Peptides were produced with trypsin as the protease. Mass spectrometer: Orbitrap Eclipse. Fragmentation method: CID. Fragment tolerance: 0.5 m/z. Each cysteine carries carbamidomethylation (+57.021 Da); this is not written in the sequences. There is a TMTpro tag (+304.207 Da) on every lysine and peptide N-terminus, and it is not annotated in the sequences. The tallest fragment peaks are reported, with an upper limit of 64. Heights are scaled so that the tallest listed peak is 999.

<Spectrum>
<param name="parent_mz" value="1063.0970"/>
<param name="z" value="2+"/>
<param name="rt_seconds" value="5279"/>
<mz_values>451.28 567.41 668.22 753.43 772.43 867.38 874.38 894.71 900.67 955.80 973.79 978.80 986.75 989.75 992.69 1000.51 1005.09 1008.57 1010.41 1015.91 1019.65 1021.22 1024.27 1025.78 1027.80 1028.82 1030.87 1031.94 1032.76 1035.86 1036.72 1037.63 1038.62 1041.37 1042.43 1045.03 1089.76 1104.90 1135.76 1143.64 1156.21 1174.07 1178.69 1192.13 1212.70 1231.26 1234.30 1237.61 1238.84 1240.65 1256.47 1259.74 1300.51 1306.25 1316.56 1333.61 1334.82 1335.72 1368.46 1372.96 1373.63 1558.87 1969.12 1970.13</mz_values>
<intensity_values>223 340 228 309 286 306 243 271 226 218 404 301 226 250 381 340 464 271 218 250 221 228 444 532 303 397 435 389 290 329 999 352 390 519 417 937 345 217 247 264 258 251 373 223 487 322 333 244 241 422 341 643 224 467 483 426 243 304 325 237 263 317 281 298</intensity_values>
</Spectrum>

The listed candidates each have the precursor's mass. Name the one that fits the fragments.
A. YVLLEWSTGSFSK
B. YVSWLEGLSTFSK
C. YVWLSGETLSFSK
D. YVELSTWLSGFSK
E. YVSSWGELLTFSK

Option C.

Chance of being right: 99%
Matched peaks:
y1: 451.28
b2: 567.41
b3: 753.43
y4: 772.43
y6: 986.75
b6-18: 992.69
b6: 1010.41
b8: 1240.65
y9: 1259.74
b9-18: 1335.72
y10: 1372.96
y11: 1558.87